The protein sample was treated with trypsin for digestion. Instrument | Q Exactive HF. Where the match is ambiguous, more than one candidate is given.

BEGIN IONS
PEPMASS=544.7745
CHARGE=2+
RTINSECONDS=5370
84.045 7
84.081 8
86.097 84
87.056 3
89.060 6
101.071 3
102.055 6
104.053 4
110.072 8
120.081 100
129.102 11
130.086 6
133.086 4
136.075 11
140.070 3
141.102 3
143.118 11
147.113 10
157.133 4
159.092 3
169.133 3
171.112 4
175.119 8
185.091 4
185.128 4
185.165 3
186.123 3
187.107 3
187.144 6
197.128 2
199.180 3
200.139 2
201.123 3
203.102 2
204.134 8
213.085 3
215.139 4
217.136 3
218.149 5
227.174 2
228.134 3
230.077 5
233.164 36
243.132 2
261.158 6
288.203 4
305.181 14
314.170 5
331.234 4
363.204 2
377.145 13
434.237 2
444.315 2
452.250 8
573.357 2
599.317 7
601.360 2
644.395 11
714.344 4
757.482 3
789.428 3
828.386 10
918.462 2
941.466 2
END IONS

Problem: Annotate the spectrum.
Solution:
mz,ion
84.081,immonium K-NH3
86.097,immonium L/I
87.056,immonium N
120.081,immonium F
129.102,y1-H2O
130.086,y1-NH3
147.113,y1
186.123,y2-H2O
187.107,y2-NH3
200.139,int. LN-CO
204.134,y2
228.134,int. LN
230.077,int. ND
233.164,a2
261.158,b2
305.181,y3
377.145,int. NDF
434.237,y4-H2O
452.250,y4
599.317,y5
714.344,y6
828.386,y7
941.466,y8

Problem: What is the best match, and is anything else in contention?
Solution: FLNDFFTGK 99%

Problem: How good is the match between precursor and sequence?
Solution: Theory gives m/z 544.7742; the error is then +0.6 ppm.

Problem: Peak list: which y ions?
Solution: y1, y2, y3, y4, y5, y6, y7 and y8.

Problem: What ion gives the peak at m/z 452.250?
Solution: m/z 452.250 is assigned as y4, that is, the last 4 residues (FTGK), charge 1+.

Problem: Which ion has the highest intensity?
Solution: You are looking at immonium F at m/z 120.081, which corresponds to the immonium ion of phenylalanine.